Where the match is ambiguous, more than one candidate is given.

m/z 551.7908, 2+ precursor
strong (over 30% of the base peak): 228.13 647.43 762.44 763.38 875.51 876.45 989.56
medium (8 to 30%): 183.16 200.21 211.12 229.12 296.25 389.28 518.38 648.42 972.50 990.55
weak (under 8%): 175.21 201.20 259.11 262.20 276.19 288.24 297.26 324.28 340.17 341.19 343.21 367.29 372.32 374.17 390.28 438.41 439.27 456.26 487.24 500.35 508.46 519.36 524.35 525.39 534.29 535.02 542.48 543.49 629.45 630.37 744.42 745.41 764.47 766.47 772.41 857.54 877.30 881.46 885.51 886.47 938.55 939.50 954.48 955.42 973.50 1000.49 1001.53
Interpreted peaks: 175.21 is y1, 276.19 is y2, 389.28 is y3, 518.38 is y4, 647.43 is y5, 762.44 is y6, 875.51 is y7, 989.56 is y8, 228.13 is b2, 341.19 is b3, 456.26 is b4, 372.32 is y3-17, 500.35 is y4-18, 629.45 is y5-18, 744.42 is y6-18, 857.54 is y7-18, 972.50 is y8-17, 211.12 is b2-17, 324.28 is b3-17, 439.27 is b4-17, 200.21 is a2, 390.28 is y3 M+1, 519.36 is y4 M+1, 648.42 is y5 M+1, 763.38 is y6 M+1, 876.45 is y7 M+1, 973.50 is y8-17 M+1, 990.55 is y8 M+1
Assignment: LNIDEELTR
Confidence: secure, 99%
Mods: none; Molecular formula: C46H79N13O18; Backbone bonds with an ion: 8 of 8; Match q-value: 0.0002; Observed mass: 1101.567 Da; Residues whose order the peaks leave open: none

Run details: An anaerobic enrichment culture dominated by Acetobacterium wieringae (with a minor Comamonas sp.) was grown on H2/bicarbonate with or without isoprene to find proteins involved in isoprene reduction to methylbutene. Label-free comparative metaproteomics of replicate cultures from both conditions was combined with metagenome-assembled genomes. Peptides were generated by digestion with trypsin. Fragmentation by HCD; spectra measured on Orbitrap Fusion Lumos. Fragment tolerance: 0.5 m/z.